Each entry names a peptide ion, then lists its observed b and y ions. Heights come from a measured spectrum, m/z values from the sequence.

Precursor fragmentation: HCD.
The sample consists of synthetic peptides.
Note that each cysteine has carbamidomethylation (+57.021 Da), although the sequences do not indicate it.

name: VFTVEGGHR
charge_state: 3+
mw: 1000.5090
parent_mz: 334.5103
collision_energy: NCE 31
msms:
  175.119: 35  # y1
  247.144: 4  # b2
  312.178: 5  # y2
  369.199: 7  # y3
  426.221: 57  # y4
  555.263: 100  # y5
  654.332: 36  # y6
  755.379: 12  # y7

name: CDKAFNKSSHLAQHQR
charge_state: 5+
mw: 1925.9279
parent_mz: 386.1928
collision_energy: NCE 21
msms:
  175.119: 14  # y1
  220.622: 21  # y3++
  251.477: 10  # y6+++
  276.065: 10  # b2
  284.651: 7  # y4++
  297.163: 17  # y7+++
  303.178: 52  # y2
  320.170: 55  # y5++
  326.174: 3  # y8+++
  355.185: 34  # y9+++
  376.712: 100  # y6++
  392.514: 14  # b10+++
  397.883: 34  # y10+++
  404.160: 7  # b3
  435.897: 59  # y11+++
  440.236: 34  # y3
  445.241: 21  # y7++
  475.197: 17  # b4
  484.920: 21  # y12+++
  488.757: 14  # y8++
  496.574: 3  # b13+++
  508.599: 24  # y13+++
  532.273: 41  # y9++
  568.295: 21  # y4
  588.267: 31  # b10++
  596.321: 3  # y10++
  622.265: 10  # b5
  639.332: 21  # y5
  644.809: 7  # b11++
  653.342: 7  # y11++
  680.327: 7  # b12++
  752.416: 7  # y6

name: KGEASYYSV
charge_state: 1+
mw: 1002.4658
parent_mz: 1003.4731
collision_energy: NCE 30
msms:
  315.166: 26  # b3
  368.182: 20  # y3
  386.203: 44  # b4
  473.235: 52  # b5
  636.299: 100  # b6
  799.362: 97  # b7
  886.394: 43  # b8

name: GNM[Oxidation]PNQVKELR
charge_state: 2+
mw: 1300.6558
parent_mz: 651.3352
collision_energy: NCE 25
msms:
  172.072: 11  # b2
  175.119: 11  # y1
  288.203: 44  # y2
  319.107: 33  # b3
  417.246: 14  # y3
  492.285: 33  # y8++
  545.341: 14  # y4
  565.803: 42  # y9++
  622.824: 9  # y10++
  644.409: 9  # y5
  658.261: 2  # b6
  757.330: 2  # b7
  772.468: 5  # y6
  885.425: 2  # b8
  886.510: 6  # y7
  983.563: 100  # y8
  1014.467: 20  # b9
  1127.551: 6  # b10

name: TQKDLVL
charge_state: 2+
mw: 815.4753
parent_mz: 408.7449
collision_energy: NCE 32
msms:
  132.102: 100  # y1
  230.114: 37  # b2
  231.170: 10  # y2
  237.121: 2  # b4++
  293.663: 4  # b5++
  343.198: 9  # b6++
  358.208: 9  # b3
  473.235: 50  # b4
  586.320: 78  # b5
  587.376: 10  # y5
  685.388: 17  # b6
  715.435: 2  # y6

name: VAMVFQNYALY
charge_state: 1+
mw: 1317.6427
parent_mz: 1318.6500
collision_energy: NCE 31
msms:
  171.113: 13  # b2
  182.081: 1  # y1
  295.165: 4  # y2
  302.153: 100  # b3
  366.202: 1  # y3
  401.222: 40  # b4
  548.290: 18  # b5
  676.349: 14  # b6
  771.367: 2  # y6
  790.392: 11  # b7
  918.436: 2  # y7
  953.455: 17  # b8
  1024.492: 5  # b9

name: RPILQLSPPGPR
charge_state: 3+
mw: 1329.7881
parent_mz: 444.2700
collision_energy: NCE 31
msms:
  175.119: 2  # y1
  213.627: 6  # y4++
  240.668: 2  # b4++
  254.161: 5  # b2
  262.153: 38  # y5++
  272.172: 2  # y2
  304.698: 11  # b5++
  329.193: 6  # y3
  361.240: 5  # b6++
  367.245: 18  # b3
  404.756: 7  # b7++
  426.246: 60  # y4
  480.329: 33  # b4
  523.299: 100  # y5
  608.388: 63  # b5
  610.331: 27  # y6
  721.472: 22  # b6
  723.415: 12  # y7
  808.504: 15  # b7
  851.473: 1  # y8

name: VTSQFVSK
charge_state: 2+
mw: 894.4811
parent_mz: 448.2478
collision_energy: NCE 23
msms:
  147.113: 7  # y1
  201.123: 35  # b2
  234.145: 6  # y2
  333.213: 2  # y3
  348.190: 3  # y6++
  398.714: 4  # y7++
  480.282: 5  # y4
  563.282: 1  # b5
  608.340: 7  # y5
  695.372: 100  # y6
  796.420: 61  # y7

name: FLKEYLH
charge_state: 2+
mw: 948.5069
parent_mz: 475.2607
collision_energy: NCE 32
msms:
  156.077: 100  # y1
  261.160: 11  # b2
  269.161: 21  # y2
  345.184: 25  # y5++
  389.255: 2  # b3
  401.727: 19  # y6++
  432.224: 18  # y3
  518.297: 8  # b4
  561.267: 32  # y4
  681.361: 5  # b5
  689.362: 65  # y5
  794.445: 5  # b6
  802.446: 12  # y6

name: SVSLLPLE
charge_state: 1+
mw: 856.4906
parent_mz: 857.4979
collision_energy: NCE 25
msms:
  148.060: 6  # y1
  261.145: 5  # y2
  358.197: 100  # y3
  387.224: 15  # b4
  471.281: 13  # y4
  500.308: 49  # b5
  597.361: 62  # b6
  710.445: 47  # b7